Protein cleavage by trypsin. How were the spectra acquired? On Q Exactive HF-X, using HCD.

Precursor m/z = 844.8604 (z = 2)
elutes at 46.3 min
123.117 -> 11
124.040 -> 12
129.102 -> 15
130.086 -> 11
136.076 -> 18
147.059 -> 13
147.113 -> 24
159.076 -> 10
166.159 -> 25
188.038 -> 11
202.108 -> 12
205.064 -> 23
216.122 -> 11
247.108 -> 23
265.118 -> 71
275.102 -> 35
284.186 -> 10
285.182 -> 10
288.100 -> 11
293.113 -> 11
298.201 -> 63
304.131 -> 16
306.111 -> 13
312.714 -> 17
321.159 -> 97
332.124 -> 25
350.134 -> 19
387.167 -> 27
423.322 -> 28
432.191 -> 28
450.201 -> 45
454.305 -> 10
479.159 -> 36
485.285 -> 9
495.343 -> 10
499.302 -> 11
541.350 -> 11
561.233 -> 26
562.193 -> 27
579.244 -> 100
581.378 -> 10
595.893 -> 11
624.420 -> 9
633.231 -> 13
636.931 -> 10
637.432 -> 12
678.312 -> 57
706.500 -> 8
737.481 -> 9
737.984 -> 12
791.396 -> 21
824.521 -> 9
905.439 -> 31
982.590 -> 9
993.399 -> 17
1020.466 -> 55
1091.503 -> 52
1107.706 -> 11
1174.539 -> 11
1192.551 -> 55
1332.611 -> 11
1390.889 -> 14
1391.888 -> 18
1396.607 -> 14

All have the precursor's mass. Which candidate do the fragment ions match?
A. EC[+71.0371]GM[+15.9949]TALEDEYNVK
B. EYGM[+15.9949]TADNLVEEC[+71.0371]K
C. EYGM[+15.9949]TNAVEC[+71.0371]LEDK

Option B, EYGM[+15.9949]TADNLVEEC[+71.0371]K.

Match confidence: strong, 90%
What each peak is: 579.244 y(4); 321.159 y(2); 265.118 a(2); 678.312 y(5); 1020.466 y(8); 1192.551 y(10); 1091.503 y(9); 450.201 y(3); 479.159 b(4)-H2O; 275.102 b(2)-H2O; 905.439 y(7); 432.191 y(3)-H2O; 561.233 y(4)-H2O; 332.124 b(3)-H2O; 147.113 y(1); 205.064 int(GM[+15.9949]); 791.396 y(6); 350.134 b(3); 136.076 imm. Y; 993.399 b(9)-H2O; 304.131 y(2)-NH3; 129.102 y(1)-H2O; 1396.607 y(12); 306.111 int(GM[+15.9949]T); 130.086 y(1)-NH3; 288.100 int(GM[+15.9949]T-H2O); 1332.611 y(12)-CH4SO; 1174.539 y(10)-H2O; 293.113 b(2)